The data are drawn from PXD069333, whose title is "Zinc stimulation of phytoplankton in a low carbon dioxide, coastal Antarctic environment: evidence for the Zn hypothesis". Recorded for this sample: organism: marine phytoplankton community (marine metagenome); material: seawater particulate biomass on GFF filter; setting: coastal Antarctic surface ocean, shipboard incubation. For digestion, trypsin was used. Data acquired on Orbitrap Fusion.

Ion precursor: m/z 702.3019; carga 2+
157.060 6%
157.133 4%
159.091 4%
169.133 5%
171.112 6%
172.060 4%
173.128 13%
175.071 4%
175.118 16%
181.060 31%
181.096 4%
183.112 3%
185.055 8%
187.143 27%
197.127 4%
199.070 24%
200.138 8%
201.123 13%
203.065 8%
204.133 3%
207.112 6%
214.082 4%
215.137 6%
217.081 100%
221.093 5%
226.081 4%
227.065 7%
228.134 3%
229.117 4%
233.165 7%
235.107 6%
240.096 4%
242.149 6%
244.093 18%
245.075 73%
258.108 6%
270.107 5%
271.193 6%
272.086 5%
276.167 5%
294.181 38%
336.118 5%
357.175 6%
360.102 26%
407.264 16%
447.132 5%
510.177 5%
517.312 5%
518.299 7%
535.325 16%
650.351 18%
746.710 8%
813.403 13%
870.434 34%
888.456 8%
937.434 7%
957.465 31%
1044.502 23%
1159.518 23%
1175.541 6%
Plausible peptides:
  DEDSSGYDQIFK 0.99
Mods: none
Elemental formula: C60H86N14O25
Theoretical neutral mass: 1402.5889 Da
Precursor mass error: +0.3 ppm
Share of listed intensity explained: 65%
Cleavages seen: 9 of 11
Precursor neutral mass: 1402.589 Da
Order taken from the database: D1-E2, F11-K12
Marked peaks: 294.18: y_2; 407.26: y_3; 535.33: y_4; 650.35: y_5; 813.40: y_6; 870.43: y_7; 957.47: y_8; 1044.50: y_9; 1159.52: y_10; 245.08: b_2; 360.10: b_3; 447.13: b_4; 517.31: y_4-H2O; 518.30: y_4-NH3; 227.07: b_2-H2O; 217.08: a_2; 157.06: int. SS-H2O; 175.07: int. SS; 185.06: int. DS-H2O; 203.07: int. DS; 221.09: int. GY; 242.15: int. QI; 244.09: int. DQ; 336.12: int. GYD; 357.18: int. DQI